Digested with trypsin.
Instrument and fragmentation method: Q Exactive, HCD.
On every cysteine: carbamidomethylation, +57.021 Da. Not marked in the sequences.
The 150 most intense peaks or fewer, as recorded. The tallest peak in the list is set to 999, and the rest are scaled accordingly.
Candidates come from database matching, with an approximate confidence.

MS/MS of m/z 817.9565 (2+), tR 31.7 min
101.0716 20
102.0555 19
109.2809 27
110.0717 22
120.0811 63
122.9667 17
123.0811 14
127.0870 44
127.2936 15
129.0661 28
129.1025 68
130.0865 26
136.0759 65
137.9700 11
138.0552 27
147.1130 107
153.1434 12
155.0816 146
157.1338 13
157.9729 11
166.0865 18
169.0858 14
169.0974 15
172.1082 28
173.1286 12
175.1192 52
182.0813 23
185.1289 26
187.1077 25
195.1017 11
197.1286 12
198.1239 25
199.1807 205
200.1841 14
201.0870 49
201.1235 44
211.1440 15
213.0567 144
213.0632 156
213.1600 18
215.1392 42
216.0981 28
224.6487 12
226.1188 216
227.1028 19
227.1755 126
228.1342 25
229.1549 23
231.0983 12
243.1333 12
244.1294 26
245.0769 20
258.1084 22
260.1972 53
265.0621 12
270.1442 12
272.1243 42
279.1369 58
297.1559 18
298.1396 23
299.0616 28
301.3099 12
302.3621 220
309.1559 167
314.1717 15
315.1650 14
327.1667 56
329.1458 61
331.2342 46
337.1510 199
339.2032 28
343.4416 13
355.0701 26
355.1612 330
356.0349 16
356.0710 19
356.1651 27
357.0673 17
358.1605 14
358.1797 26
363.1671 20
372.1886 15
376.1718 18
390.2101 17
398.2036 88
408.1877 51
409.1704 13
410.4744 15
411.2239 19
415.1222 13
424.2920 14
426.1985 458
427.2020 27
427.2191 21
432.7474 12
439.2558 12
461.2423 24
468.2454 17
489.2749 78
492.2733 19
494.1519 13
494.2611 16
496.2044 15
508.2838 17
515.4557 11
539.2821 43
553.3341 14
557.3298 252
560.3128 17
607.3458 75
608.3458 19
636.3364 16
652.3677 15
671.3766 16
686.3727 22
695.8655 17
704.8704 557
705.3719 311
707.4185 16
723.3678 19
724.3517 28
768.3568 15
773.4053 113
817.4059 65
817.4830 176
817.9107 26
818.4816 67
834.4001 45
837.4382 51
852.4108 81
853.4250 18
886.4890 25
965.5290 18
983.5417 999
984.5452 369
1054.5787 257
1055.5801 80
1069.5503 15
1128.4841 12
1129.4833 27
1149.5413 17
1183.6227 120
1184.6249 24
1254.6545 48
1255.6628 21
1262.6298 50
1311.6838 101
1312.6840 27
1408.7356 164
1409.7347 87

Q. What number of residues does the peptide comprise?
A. Residue count: 16.

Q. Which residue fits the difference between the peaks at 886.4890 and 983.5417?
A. Between the peaks lies a gap of 97.0527, matching proline (P), for which the residue mass is 97.0528.

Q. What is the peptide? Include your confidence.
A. {"ILPGAEAPLSEPEAIK": 0.99}

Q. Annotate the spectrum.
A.
y9	983.5417
y14++	704.8704
internal PGAEA	426.1985
y9 isotope	984.5452
internal PGAE	355.1612
y14++ isotope	705.3719
y10	1054.5787
y5	557.3298
internal PGA	226.1188
a2	199.1807
y14	1408.7356
internal PG	155.0816
b2	227.1755
y11	1183.6227
y7	773.4053
y1	147.1130
y13	1311.6838
y14 isotope	1409.7347
y10 isotope	1055.5801
y1-H2O	129.1025
internal GAEA	329.1458
y2	260.1972
internal AE	201.0870
y12	1254.6545
y3	331.2342
internal LS	201.1235
internal PG-CO	127.0870
internal AEA	272.1243
internal LPGA	339.2032
internal GA	129.0661
internal PGAE isotope	356.1651
y13 isotope	1312.6840
internal PGAEA isotope	427.2020
internal AI	185.1289
y1-NH3	130.0865
y8	886.4890
y11 isotope	1184.6249
internal EAP	298.1396
y6	686.3727
internal GAE	258.1084
internal PLSE	427.2191
y12 isotope	1255.6628
internal GA-CO	101.0716
internal EAPL	411.2239
Imm-E	102.0555
internal EP	227.1028
y9++	492.2733
y9-H2O	965.5290
y14-H2O++	695.8655
internal AP	169.0974
b7	652.3677
internal EAI	314.1717
internal LP	211.1440
a2 isotope	200.1841
internal AI-CO	157.1338
internal LS-CO	173.1286

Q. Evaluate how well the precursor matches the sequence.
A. Calculation gives m/z 817.9536, hence an error of +3.5 ppm.

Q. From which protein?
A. Threonylcarbamoyl-AMP synthase (JBJ86_01445, A0A2S6F8U8), residues 161 to 176; number of other genes with the same peptide: 2.

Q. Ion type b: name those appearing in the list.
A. b2 and b7.